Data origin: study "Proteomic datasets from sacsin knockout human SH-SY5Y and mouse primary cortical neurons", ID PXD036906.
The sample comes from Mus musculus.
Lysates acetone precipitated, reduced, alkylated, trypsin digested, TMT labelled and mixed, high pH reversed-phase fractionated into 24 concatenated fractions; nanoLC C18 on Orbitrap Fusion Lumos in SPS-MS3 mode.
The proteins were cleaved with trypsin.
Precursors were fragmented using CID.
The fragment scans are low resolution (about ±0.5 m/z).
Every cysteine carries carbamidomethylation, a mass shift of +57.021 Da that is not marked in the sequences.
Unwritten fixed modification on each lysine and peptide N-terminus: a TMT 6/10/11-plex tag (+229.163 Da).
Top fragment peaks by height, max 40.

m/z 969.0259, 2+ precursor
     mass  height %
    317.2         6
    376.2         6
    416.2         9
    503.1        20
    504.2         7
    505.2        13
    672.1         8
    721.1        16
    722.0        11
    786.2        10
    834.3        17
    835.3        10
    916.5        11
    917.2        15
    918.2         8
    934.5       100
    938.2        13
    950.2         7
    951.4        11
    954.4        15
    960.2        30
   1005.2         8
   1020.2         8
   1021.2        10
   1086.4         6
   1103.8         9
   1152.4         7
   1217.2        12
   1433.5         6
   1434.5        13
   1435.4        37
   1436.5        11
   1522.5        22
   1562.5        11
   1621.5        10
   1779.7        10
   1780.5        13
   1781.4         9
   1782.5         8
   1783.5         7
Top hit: SVSPWMSVLSEEK
Reliability: 0.99
Alternatives: none
Chemical formula: C81[13C]8H143N17[15N]2O26S | Calculated mass: 1936.0381 Da | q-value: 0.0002 | Source protein: Neuronal vesicle trafficking-associated protein 1 (Nsg1, Q62092) | Protein positions: 160-172 | Residues whose order the peaks leave open: P4-W5, S7-V8, S10-E11
Fragment annotation: b1 (317.2), y1 (376.2), b2 (416.2), b3 (503.1), b3 iso1 (504.2), y2 (505.2), y4 (721.1), b5 (786.2), y5 (834.3), y5 iso1 (835.3), b6 (917.2), b6 iso1 (918.2), y7 (1020.2), b8-NH3 (1086.4), y10 (1434.5)